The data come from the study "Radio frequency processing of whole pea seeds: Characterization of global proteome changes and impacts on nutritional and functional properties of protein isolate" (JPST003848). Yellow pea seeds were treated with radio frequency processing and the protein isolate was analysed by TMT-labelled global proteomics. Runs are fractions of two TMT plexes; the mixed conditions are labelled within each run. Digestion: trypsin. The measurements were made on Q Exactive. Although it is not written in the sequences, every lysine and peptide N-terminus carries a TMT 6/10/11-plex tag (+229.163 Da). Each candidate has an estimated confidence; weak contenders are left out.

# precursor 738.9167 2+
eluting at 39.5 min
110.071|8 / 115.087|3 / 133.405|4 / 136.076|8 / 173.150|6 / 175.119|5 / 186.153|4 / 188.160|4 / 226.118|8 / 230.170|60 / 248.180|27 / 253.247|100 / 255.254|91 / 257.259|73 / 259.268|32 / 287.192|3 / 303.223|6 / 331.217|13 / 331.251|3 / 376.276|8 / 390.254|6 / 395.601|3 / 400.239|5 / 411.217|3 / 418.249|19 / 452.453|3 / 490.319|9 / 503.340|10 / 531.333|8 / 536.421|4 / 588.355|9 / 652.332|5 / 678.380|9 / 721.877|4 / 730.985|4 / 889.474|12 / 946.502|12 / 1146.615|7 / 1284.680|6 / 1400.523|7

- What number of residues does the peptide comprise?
  10 residues long.

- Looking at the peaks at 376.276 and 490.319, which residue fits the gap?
  The separation is 114.043, consistent with asparagine (N) at residue mass 114.043.

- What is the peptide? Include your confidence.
  TSLGPNGMNK
Confidence: 0.99
Also possible: nothing close

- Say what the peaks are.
  230.17: whole tag; 418.25: b2; 331.22: b1; 889.47: y6; 946.50: y7; 503.34: a3; 678.38: y4; 490.32: y2; 588.36: b4; 376.28: y1; 531.33: b3; 1146.62: y9; 390.25: a2; 303.22: a1; 400.24: b2-H2O

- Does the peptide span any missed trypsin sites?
  Missed sites: 0.